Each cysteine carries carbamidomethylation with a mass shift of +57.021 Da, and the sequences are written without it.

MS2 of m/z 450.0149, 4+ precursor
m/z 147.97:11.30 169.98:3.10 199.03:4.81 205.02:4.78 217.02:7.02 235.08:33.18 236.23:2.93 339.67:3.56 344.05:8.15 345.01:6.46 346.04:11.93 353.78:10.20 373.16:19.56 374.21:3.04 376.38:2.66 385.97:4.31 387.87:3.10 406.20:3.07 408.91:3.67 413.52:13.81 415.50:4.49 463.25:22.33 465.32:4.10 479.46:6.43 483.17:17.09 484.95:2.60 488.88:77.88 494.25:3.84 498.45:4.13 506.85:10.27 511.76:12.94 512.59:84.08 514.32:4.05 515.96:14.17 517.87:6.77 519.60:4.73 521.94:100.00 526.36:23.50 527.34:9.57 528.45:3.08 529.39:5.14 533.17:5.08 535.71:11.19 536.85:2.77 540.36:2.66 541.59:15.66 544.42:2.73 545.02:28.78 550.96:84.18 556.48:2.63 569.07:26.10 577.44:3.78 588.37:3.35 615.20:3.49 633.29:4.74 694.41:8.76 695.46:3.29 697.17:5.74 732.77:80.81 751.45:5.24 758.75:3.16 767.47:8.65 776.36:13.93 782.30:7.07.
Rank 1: ISRHIVFAVLKQAVSE
Reliability: 99%
Modifications: none
Formula: C82H137N23O22
Theoretical neutral mass: 1796.0309 Da
Mass error: -0.2 ppm
Matched intensity: 58%
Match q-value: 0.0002
From protein: NAD-dependent malic enzyme (mae2, P40375)
Neutral mass: 1796.030 Da
Residues the ladder does not order: I1-H4, I5-V6, F7-A8, K11-A13
Marked peaks:
- 147.97: y1
- 235.08: y2
- 353.78: b6^2+
- 463.25: b8^2+
- 488.88: b13^3+
- 494.25: b4
- 512.59: b9^2+
- 521.94: b14^3+
- 550.96: b15^3+
- 569.07: b10^2+
- 732.77: b13^2+

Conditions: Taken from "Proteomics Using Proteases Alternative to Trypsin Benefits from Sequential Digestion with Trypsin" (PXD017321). The sample was prepared from Schizosaccharomyces pombe OY26. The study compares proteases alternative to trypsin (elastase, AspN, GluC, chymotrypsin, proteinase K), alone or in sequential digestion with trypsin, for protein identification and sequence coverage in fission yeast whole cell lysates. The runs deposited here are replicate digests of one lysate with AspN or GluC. Peptides were generated by digestion with Glu-C. Spectra were recorded on LTQ Orbitrap Elite using CID fragmentation. MS2 resolution: low (0.5 m/z tolerance).